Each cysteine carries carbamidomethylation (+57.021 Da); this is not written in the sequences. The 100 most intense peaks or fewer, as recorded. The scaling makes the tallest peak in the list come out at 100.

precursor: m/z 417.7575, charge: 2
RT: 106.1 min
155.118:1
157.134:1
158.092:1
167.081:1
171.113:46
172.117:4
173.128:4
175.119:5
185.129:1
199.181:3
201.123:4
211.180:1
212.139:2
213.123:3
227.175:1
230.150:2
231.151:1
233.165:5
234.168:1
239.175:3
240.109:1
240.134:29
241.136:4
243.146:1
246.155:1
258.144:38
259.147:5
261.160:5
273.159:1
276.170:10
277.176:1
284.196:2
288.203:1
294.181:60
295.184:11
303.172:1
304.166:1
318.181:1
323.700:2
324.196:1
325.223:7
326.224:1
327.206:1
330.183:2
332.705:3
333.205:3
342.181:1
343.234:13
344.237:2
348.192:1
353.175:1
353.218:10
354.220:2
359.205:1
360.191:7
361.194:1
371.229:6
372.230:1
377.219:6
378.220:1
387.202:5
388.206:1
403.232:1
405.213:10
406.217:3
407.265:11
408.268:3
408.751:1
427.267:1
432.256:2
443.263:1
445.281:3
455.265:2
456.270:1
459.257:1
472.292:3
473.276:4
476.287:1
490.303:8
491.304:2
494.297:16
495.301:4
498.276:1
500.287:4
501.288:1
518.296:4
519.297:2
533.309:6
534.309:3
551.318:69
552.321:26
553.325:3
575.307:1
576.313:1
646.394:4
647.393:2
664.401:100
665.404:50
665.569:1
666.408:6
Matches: {"GILGSLFK": "99%"}
Modified residues: none; Molecular formula: C40H67N9O10; Calculated mass: 833.5011 Da; Bonds covered: 5 of 7; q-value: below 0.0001; Species: Ruegeria pomeroyi; Precursor neutral mass: 833.500 Da; Order not fixed by the main ion series: G1-I2, F7-K8
Assignments: 171.113 -> b2 | 172.117 -> b2 iso1 | 173.128 -> SL-CO internal | 199.181 -> IL-CO internal | 201.123 -> SL internal | 227.175 -> IL internal | 233.165 -> LF-CO internal | 234.168 -> LF-CO internal iso1 | 240.134 -> LGS-H2O internal | 241.136 -> LGS-H2O internal iso1 | 258.144 -> LGS internal | 259.147 -> LGS internal iso1 | 261.160 -> LF internal | 276.170 -> y2-H2O | 277.176 -> y2-H2O iso1 | 284.196 -> b3 | 294.181 -> y2 | 295.184 -> y2 iso1 | 323.700 -> y6-H2O 2+ | 330.183 -> SLF-H2O internal | 332.705 -> y6 2+ | 348.192 -> SLF internal | 371.229 -> ILGS internal | 372.230 -> ILGS internal iso1 | 405.213 -> GSLF internal | 406.217 -> GSLF internal iso1 | 407.265 -> y3 | 408.268 -> y3 iso1 | 408.751 -> precursor-H2O 2+ | 476.287 -> y4-H2O | 494.297 -> y4 | 495.301 -> y4 iso1 | 533.309 -> y5-H2O | 534.309 -> y5-H2O iso1 | 551.318 -> y5 | 552.321 -> y5 iso1 | 553.325 -> y5 iso2 | 646.394 -> y6-H2O | 647.393 -> y6-H2O iso1 | 664.401 -> y6 | 665.404 -> y6 iso1 | 666.408 -> y6 iso2

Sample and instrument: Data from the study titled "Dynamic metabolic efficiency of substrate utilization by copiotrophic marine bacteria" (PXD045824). The study covers Alteromonas macleodii and Ruegeria pomeroyi DSS-3. Experimental condition: strain: DSS-3; material: cells; medium: glucose + acetate. Protein digestion was performed with trypsin. Recorded on Orbitrap Fusion.